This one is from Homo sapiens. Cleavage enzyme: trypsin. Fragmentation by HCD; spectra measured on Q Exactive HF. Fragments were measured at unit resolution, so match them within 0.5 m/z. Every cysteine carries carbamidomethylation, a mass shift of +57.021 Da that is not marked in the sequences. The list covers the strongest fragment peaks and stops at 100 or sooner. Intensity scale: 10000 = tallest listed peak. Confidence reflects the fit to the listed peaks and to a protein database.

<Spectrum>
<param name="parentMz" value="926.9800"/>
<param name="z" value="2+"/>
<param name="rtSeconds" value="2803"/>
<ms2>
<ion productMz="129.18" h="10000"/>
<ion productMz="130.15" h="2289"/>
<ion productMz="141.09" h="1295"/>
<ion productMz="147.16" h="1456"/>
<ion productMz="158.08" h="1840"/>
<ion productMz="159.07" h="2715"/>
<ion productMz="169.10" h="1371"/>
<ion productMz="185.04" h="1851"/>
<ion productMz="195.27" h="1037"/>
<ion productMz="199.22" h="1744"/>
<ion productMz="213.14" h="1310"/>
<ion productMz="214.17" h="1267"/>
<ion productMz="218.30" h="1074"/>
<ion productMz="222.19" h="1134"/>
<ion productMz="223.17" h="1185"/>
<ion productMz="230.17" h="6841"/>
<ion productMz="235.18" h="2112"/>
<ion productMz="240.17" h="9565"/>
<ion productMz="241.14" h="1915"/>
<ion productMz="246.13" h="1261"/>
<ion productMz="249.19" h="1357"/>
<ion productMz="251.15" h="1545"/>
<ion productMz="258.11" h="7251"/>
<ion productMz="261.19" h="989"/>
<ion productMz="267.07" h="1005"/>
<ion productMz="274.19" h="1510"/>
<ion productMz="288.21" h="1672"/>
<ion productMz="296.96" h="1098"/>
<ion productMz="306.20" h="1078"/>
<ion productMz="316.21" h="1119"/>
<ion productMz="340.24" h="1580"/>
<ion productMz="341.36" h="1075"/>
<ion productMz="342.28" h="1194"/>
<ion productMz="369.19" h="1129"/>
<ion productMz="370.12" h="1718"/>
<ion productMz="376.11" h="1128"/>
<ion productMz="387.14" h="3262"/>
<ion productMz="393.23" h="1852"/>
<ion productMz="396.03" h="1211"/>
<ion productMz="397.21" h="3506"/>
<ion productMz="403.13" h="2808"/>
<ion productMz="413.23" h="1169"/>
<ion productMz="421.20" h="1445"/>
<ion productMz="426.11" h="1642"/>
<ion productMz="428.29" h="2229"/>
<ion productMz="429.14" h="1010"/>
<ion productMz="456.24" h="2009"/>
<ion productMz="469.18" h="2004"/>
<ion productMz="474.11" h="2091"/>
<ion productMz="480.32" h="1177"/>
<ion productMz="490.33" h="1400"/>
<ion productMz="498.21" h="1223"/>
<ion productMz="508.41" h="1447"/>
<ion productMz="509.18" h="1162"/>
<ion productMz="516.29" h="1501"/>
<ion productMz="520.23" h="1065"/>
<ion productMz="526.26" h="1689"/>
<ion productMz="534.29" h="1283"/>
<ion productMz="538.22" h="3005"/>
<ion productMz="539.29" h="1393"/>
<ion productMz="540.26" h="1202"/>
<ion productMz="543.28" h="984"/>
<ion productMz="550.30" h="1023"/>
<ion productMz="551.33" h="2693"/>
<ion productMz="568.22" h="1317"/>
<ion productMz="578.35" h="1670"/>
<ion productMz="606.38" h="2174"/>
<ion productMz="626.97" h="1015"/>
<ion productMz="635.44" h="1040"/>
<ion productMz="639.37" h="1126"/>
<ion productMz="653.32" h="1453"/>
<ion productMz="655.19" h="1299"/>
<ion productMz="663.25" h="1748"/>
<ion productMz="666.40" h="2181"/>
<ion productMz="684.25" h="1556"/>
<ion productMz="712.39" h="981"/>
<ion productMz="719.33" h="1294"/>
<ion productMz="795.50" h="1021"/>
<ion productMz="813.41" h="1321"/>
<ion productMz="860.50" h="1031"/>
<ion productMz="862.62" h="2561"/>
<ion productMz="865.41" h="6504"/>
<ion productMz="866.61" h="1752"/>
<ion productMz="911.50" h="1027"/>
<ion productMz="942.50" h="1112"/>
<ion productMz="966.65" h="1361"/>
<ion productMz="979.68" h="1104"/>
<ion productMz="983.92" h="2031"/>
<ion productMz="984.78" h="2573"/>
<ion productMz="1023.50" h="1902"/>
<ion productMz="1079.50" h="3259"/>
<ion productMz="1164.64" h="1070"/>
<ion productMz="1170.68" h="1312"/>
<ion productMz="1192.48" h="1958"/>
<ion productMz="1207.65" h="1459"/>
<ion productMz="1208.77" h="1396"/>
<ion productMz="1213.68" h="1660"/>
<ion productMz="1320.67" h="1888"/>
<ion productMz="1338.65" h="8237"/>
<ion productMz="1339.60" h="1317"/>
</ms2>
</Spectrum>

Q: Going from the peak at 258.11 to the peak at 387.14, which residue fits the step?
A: A difference of 129.03 is observed; it matches glutamate (E), residue mass 129.04.

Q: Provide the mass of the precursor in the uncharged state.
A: Neutral mass: 1851.945 Da; formula: (m/z − 1.00728) × 2.

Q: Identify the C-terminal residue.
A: Lysine, K.

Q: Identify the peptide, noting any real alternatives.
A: WAEKPAFGTPLEEHLK - 99%

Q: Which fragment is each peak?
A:
129.18 → y1-18
147.16 → y1
230.17 → a2
240.17 → b2-18
258.11 → b2
369.19 → b3-18
387.14 → b3
397.21 → y3
498.21 → b4-17
526.26 → y4
813.41 → b7-17
865.41 → y7
1023.50 → y9
1170.68 → y10
1320.67 → y12-18
1338.65 → y12
1339.60 → y12 13C

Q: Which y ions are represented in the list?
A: y1, y3, y4, y7, y9, y10 and y12.